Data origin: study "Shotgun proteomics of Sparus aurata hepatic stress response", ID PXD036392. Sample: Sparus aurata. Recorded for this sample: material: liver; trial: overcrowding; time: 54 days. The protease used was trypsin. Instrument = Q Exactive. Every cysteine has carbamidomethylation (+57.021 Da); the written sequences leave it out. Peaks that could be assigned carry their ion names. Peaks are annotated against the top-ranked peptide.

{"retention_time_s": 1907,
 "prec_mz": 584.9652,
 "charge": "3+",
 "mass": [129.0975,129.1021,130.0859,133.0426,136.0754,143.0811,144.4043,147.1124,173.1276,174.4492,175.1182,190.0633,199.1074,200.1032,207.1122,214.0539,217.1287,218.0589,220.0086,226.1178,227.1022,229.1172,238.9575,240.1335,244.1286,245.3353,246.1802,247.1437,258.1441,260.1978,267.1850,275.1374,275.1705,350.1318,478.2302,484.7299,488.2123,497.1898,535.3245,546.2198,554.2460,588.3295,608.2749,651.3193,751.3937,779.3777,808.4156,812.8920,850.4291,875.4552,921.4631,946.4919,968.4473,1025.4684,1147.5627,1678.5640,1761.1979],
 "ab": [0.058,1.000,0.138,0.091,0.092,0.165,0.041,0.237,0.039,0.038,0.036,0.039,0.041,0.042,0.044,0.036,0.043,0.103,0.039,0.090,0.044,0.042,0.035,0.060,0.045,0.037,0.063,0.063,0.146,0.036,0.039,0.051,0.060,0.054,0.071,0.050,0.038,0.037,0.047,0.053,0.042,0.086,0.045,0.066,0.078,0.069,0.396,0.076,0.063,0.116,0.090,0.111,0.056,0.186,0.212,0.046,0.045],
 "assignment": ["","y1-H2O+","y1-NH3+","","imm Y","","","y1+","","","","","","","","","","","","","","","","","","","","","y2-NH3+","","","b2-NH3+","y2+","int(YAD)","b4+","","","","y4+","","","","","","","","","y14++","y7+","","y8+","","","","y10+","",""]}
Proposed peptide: KYADKPEAGEEFIQK, probability 99%
Intensity explained: 44%; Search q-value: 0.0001; Protein match: 3-hydroxyacyl-CoA dehydrogenase (HADH, A0A671WSK9); Location: 76-90; Precursor neutral mass: 1751.874 Da; Order taken from the database: Y2-D4, P6-E7, G9-E11, F12-I13
Looks chimeric with: AAGCGYENVVK (2+, m/z 584.28): 143.0811: b2+, 200.1032: b3+, 246.1802: y2+, 588.3295: y5+, 751.3937: y6+, 808.4156: y7+, 968.4473: y8+, 1025.4684: y9+